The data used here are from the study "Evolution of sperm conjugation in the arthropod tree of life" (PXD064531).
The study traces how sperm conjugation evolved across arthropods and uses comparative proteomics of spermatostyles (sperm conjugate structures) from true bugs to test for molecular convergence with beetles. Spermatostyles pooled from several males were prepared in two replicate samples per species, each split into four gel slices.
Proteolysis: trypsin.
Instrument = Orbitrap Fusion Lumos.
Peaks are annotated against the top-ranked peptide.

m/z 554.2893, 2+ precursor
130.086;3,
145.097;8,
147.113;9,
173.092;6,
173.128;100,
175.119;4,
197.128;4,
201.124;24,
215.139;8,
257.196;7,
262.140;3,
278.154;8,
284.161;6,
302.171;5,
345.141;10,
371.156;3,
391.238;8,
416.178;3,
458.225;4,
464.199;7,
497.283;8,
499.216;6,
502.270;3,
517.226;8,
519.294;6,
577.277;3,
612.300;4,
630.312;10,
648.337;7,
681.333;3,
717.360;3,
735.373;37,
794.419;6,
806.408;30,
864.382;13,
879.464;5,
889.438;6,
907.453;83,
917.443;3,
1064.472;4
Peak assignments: 147.113 y1 | 278.154 y2 | 391.238 y3 | 519.294 y4 | 648.337 y5 | 735.373 y6 | 806.408 y7 | 907.453 y8 | 201.124 b2 | 302.171 b3 | 130.086 y1-NH3 | 502.270 y4-NH3 | 717.360 y6-H2O | 889.438 y8-H2O | 284.161 b3-H2O | 173.128 a2 | 145.097 int(TA-CO) | 173.092 int(TA) | 197.128 int(IT-H2O) | 215.139 int(IT) | 345.141 int(SEQ) | 416.178 int(ASEQ) | 458.225 int(SEQI)
Rank 1: SITASEQIMK (confidence 0.99)
Modified residues: none; Molecular formula: C46H82N12O17S; Calculated mass: 1106.5642 Da; Precursor error: -0.1 ppm; Explained intensity: 80%; Cleavages seen: 8 of 9; Protein: Malonyl-CoA decarboxylase C-terminal domain-containing protein (g.17887, A0A1B6GPL9); Neutral mass: 1106.564 Da